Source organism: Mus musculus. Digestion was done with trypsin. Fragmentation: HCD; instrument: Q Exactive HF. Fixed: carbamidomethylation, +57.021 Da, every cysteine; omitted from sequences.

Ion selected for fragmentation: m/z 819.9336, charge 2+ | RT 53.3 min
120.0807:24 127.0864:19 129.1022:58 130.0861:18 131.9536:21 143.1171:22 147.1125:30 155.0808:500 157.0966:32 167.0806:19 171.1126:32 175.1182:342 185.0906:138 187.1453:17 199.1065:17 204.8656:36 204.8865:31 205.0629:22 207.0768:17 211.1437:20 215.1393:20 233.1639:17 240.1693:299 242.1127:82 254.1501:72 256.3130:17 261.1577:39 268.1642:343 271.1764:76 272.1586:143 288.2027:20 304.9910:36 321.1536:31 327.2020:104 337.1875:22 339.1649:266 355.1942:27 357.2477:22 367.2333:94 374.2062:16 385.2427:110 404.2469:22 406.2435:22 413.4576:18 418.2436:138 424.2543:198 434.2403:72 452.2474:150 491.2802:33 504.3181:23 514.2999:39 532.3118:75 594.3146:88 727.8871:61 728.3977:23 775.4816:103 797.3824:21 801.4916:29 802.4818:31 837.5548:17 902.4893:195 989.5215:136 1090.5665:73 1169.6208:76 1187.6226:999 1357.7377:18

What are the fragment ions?
147.1125: y1 +K, 404.2469: y4 +SGL, 491.2802: y5 +S, 902.4893: y9, 989.5215: y10 +S, 1090.5665: y11 +T, 1187.6226: y12 +P, 594.3146: y12++, 1357.7377: y14 +GI, 727.8871: y15++ +P, 185.0906: b2 +PS, 339.1649: b4 +PG, 452.2474: b5 +I, 129.1022: y1-H2O, 130.0861: y1-NH3, 1169.6208: y12-H2O, 167.0806: b2-H2O, 321.1536: b4-H2O, 434.2403: b5-H2O, 157.0966: a2, 254.1501: a3, 424.2543: a5, 127.0864: int(PG-CO), 143.1171: int(GI-CO), 155.0808: int(PG), 171.1126: int(GI), 199.1065: int(PT), 211.1437: int(IP), 242.1127: int(SPG), 268.1642: int(PGI), 355.1942: int(SPGI)

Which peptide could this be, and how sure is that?
PSPGIPTSPSNLSSGLK - high, 99%

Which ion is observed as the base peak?
m/z 1187.6226 represents y12, namely the last 12 residues (PTSPSNLSSGLK), charge 1+.

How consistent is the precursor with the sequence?
theoretical_mz=819.9385; error=-6.0 ppm.

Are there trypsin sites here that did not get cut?
None.